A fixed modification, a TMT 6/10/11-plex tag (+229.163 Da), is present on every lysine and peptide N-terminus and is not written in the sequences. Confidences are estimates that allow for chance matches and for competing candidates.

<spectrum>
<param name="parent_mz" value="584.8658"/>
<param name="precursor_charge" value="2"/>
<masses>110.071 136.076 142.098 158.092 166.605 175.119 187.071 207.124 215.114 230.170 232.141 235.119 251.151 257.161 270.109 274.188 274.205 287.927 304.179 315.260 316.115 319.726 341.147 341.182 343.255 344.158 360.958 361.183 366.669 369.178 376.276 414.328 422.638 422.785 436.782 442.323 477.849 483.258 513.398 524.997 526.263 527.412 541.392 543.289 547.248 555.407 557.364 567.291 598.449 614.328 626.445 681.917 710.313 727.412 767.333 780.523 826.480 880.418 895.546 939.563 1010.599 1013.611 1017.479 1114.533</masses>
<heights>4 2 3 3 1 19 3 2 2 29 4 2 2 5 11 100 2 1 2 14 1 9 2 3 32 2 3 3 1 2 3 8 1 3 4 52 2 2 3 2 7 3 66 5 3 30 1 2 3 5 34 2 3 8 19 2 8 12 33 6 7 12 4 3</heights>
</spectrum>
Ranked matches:
1. LVLAPGDVR [confident]
Modifications: only the fixed ones; Elemental formula: C50[13C]4H94N13[15N]O14; Precursor error: -0.7 ppm; Intensity explained: 66%; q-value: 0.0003
Interpreted peaks: [(175.119, "y1"), (274.188, "y2"), (543.289, "y5"), (614.328, "y6"), (727.412, "y7"), (826.480, "y8"), (343.255, "b1"), (442.323, "b2"), (555.407, "b3"), (626.445, "b4"), (780.523, "b6"), (895.546, "b7"), (158.092, "y1-17"), (257.161, "y2-17"), (526.263, "y5-17"), (315.260, "a1"), (414.328, "a2"), (527.412, "a3"), (598.449, "a4"), (270.109, "PGD internal"), (341.147, "APGD internal"), (369.178, "PGDV internal"), (230.170, "intact tag")]

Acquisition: Derived from Canis lupus familiaris. Sample conditions: strain: MDCK-II. Proteins were digested with trypsin. The instrument was Orbitrap Fusion Lumos.